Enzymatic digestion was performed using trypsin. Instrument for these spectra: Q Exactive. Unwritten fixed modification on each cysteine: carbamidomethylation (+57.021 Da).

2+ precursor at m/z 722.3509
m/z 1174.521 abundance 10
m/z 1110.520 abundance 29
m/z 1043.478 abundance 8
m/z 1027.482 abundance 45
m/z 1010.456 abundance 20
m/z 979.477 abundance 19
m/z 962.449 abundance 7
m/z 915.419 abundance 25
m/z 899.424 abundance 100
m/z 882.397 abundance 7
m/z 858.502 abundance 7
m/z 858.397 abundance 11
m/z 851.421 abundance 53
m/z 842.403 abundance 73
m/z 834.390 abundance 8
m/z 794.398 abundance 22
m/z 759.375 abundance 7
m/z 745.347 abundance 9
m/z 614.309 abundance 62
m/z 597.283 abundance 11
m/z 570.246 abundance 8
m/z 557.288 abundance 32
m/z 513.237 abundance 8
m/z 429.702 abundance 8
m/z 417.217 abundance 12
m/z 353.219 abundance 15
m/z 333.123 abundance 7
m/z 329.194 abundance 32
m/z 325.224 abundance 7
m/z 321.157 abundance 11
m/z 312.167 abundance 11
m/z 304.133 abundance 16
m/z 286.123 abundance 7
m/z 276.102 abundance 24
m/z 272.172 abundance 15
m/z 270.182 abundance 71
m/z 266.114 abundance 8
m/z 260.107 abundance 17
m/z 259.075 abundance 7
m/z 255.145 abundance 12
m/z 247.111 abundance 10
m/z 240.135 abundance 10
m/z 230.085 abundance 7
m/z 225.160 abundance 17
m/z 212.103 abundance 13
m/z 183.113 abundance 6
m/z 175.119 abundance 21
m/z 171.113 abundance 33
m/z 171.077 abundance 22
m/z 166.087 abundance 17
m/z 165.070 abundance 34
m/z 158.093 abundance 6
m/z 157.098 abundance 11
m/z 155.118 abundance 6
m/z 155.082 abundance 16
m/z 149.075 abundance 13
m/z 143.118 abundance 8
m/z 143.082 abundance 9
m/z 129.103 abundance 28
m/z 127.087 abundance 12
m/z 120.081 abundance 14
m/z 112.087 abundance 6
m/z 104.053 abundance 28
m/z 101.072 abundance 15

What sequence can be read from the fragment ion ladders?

The precursor ion (m/z 722.3509, charge 2+) has a neutral mass of 1442.687 Da.

Beginning at water plus a proton (19.018), read the y ions from the C-terminus:
y1 175.119: +156.101 = R
y2 272.172: +97.053 = P
y3 329.194: +57.022 = G
y5 557.288: +228.094 = perhaps D + L/I, or E + V, or M + P, or N + N (order unknown)
y6 614.309: +57.021 = G
y7 745.347: +131.038 = M
y8 842.403: +97.056 = P
y9 899.424: +57.021 = G
y10 1027.482: +128.058 = Q
y11 1174.521: +147.039 = M(+15.99)
From the final y ion to the full peptide (MH+): 269.17 = perhaps L/I + R (order unknown)

b series, reading in from the N-terminus, initial value a proton (1.007):
b2 171.113: +170.106 = perhaps A + V, or G + L/I (order unknown)
b3 270.182: +99.069 = V
b4 417.217: +147.035 = M(+15.99)

That gives <170.106>VM(ox)QGPMG<228.094>GPR; these steps do not settle the rest.

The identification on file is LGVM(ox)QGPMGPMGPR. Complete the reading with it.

170.106 = LG (calculated 170.106)
228.094 = PM (calculated 228.093)
The peptide's calculated mass is 1442.683 Da.

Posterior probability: 99%
Fragment ions: 899.42 -> y9 | 842.40 -> y8 | 270.18 -> b3 | 614.31 -> y6 | 1027.48 -> y10 | 171.11 -> b2 | 329.19 -> y3 | 557.29 -> y5 | 1110.52 -> y11-CH4SO | 104.05 -> immonium M | 129.10 -> int. GV-CO | 276.10 -> int. M(ox)Q | 175.12 -> y1 | 1010.46 -> y10-NH3 | 155.08 -> int. GP | 304.13 -> int. GVM(ox) | 272.17 -> y2 | 353.22 -> b4-CH4SO | 101.07 -> immonium Q | 127.09 -> int. GP-CO | 255.15 -> y2-NH3 | 417.22 -> b4 | 312.17 -> y3-NH3 | 597.28 -> y6-NH3 | 157.10 -> int. GV | 1174.52 -> y11 | 247.11 -> int. VM(ox) | 745.35 -> y7 | 143.12 -> a2 | 882.40 -> y9-NH3 | 333.12 -> int. M(ox)QG | 286.12 -> int. GPM | 158.09 -> y1-NH3 | 112.09 -> immonium R-NH3